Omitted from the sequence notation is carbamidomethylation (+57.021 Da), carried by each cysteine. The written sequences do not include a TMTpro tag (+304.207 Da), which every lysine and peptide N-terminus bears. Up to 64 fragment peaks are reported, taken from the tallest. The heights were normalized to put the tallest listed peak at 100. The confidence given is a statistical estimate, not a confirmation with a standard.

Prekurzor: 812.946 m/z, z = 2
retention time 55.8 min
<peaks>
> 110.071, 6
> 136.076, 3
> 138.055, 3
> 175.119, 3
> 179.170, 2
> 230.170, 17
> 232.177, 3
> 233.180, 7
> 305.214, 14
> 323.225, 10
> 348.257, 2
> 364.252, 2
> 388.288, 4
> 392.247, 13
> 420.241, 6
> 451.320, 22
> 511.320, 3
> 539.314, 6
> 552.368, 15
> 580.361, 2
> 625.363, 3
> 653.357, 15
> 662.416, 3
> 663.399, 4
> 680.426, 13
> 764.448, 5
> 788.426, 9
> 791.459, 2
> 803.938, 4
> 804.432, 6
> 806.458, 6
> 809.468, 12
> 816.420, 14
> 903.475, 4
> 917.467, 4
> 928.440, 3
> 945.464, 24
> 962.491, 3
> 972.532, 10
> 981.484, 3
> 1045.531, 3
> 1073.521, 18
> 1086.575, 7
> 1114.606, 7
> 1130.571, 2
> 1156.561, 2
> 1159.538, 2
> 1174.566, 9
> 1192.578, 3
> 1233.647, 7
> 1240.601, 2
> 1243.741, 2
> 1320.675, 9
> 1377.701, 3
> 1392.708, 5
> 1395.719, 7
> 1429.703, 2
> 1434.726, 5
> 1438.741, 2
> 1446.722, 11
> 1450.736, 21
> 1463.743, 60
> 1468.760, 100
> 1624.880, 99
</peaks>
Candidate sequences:
1. SFNYEQTK [0.99]
Modified residues: only the fixed ones
Theoretical neutral mass: 1623.8754 Da
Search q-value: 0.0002
Stretches of unproven order: none
Annotated peaks:
136.076 → immonium Y
305.214 → whole tag
364.252 → a1
392.247 → b1
451.320 → y1
511.320 → a2
539.314 → b2
552.368 → y2
625.363 → a3
653.357 → b3
662.416 → y3-18
663.399 → y3-17
680.426 → y3
788.426 → a4
791.459 → y4-18
803.938 → p-18(2+)
804.432 → p-17(2+)
809.468 → y4
816.420 → b4
917.467 → a5
928.440 → b5-17
945.464 → b5
972.532 → y5
1045.531 → a6
1073.521 → b6
1086.575 → y6
1156.561 → b7-18
1174.566 → b7
1233.647 → y7
1624.880 → p

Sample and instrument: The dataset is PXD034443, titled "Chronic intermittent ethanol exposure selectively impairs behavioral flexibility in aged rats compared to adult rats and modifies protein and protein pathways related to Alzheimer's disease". Sampled organism(s): Rattus norvegicus. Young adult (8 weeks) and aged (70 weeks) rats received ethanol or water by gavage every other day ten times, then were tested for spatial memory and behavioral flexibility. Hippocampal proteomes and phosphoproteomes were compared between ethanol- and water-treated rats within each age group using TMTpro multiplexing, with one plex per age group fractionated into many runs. Recorded for this sample: material: hippocampus; time: young adult (8 weeks old at start); tmt mix: ethanol gavage and water gavage rats; fraction: 5. The protein sample was treated with trypsin for digestion. MS used: Q Exactive HF.